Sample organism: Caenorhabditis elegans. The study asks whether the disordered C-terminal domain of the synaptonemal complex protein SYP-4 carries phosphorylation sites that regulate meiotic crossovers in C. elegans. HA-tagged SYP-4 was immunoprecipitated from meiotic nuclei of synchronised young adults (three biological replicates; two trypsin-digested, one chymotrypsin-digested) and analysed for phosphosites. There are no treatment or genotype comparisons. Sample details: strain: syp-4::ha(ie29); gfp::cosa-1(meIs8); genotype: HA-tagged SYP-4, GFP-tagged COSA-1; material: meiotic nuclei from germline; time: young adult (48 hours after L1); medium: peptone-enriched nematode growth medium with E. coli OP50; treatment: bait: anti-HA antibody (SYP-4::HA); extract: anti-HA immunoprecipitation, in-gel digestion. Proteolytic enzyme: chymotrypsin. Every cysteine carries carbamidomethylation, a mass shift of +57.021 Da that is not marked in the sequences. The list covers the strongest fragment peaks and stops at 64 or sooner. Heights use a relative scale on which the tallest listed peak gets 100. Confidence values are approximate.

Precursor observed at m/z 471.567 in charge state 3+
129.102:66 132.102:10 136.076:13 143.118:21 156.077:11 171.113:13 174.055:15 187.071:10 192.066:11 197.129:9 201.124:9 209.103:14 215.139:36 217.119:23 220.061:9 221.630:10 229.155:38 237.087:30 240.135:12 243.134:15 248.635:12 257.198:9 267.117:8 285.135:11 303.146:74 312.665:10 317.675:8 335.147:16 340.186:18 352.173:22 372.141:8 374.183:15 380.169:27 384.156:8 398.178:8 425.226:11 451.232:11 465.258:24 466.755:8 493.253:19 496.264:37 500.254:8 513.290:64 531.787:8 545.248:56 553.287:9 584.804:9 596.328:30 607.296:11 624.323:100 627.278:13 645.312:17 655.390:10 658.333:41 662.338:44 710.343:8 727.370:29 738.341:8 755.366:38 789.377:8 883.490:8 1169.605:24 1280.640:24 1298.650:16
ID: APRGNQMLGNAHF
ID confidence: very high
Lower-ranked matches: none
Modifications: none
Calculated monoisotopic mass: 1411.6779 Da
Matched intensity: 40%
Cleavages seen: 6 of 12
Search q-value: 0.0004
Protein: Large ribosomal subunit protein eL13 (rpl-13, P91128)
Residues the ladder does not order: A1-N5, G9-N10, H12-F13
Peaks accounted for: 248.635 -> b5(2+), 285.135 -> y2-H2O, 303.146 -> y2, 312.665 -> b6(2+), 374.183 -> y3, 380.169 -> internal GNAH, 425.226 -> internal PRGN, 496.264 -> b5, 545.248 -> y5, 553.287 -> internal PRGNQ, 596.328 -> a6, 607.296 -> b6-NH3, 624.323 -> b6, 658.333 -> y6, 727.370 -> a7, 738.341 -> b7-NH3, 755.366 -> b7, 789.377 -> y7